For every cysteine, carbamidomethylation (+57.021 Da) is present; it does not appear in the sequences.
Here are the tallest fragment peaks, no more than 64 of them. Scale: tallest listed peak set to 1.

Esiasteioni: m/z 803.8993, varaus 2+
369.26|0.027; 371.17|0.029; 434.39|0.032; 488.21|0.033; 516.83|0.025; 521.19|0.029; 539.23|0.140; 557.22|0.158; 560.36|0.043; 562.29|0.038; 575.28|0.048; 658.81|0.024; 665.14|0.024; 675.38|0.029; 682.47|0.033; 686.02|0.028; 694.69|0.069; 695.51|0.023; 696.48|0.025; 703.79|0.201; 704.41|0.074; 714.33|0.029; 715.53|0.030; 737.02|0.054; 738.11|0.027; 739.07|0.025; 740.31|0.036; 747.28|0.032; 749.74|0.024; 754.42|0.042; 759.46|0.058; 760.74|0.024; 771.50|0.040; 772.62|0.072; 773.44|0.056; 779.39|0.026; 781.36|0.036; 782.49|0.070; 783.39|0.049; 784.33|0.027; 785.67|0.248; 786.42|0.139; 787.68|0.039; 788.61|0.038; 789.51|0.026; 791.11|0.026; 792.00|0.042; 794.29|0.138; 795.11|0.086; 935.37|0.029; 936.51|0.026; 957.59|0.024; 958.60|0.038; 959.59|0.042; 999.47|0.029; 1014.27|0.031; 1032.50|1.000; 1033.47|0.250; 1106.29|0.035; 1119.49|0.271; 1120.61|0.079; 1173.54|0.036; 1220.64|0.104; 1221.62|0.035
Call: VTWTSPEPFGAGTTR (prob. 99%)
PTMs: none; Molecular formula: C72H107N19O23; Theoretical neutral mass: 1605.7787 Da; Precursor error: +3.3 ppm; Matched intensity: 49%; Bonds covered: 7 of 14; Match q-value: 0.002; Protein match: Uncharacterized protein Rv2574 (Rv2574, P9WL87); Location: 52-66; Neutral mass: 1605.784 Da; Order not shown by the fragments: V1-T2, E7-F9, G10-A11, G12-R15
Peak identities:
369.26 b3-18
434.39 y4
557.22 b5-18
562.29 y6
575.28 b5
703.79 y13^2
935.37 y9
1032.50 y10
1033.47 y10 isotope
1119.49 y11
1120.61 y11 isotope
1173.54 b11
1220.64 y12
1221.62 y12 isotope

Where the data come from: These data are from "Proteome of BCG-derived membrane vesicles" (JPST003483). organism=Mycobacterium tuberculosis variant bovis BCG. Sample details: strain: BCG; material: membrane vesicles; extract: SDS-PAGE in-gel tryptic digest. Enzymatic digestion was performed using trypsin. The mass spectrometer used for acquisition was LTQ Orbitrap Velos Pro. Fragment masses are of low resolution, good to about 0.5 m/z.